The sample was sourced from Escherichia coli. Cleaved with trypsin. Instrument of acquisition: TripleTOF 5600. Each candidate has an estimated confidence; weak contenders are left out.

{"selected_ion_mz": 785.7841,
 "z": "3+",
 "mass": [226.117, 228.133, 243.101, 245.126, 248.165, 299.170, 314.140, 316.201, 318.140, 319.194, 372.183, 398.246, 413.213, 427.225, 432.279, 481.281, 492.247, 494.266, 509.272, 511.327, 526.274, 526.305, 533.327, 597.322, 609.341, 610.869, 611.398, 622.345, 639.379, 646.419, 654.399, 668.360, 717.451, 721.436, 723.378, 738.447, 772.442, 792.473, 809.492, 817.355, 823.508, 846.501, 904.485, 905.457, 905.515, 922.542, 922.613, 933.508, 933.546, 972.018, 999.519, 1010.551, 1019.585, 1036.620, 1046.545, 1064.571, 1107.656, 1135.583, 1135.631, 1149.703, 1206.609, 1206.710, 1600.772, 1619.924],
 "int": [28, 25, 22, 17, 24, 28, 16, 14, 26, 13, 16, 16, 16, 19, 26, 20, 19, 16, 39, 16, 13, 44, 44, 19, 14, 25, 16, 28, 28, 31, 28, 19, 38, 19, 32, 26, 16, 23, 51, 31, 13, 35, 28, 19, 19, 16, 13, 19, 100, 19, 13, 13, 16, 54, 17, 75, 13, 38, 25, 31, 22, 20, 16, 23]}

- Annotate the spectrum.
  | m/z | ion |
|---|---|
| 248.17 | y2 +TK |
| 319.19 | y3 +A |
| 432.28 | y4 +L |
| 533.33 | y5 +T |
| 646.42 | y6 +L |
| 717.45 | y7 +A |
| 846.50 | y8 +E |
| 933.51 | y9 +S |
| 1064.57 | y10 +M |
| 1135.58 | y11 +A |
| 299.17 | b3 +LAN |
| 427.23 | b4 +Q |
| 526.31 | b5 +V |
| 639.38 | b6 +I |
| 738.45 | b7 +V |
| 809.49 | b8 +A |
| 1036.62 | b10 +LN |
| 1149.70 | b11 +I |
| 1046.55 | y10-H2O |
| 509.27 | b5-NH3 |
| 622.35 | b6-NH3 |
| 721.44 | b7-NH3 |
| 792.47 | b8-NH3 |
| 1019.59 | b10-NH3 |
| 228.13 | int(QV) |
| 413.21 | int(ANQV) |

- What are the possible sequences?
  LANQVIVALNIAAMSEALTLATK, almost certain

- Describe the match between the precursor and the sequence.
  The deviation from the calculated m/z of 785.7820 is +2.6 ppm.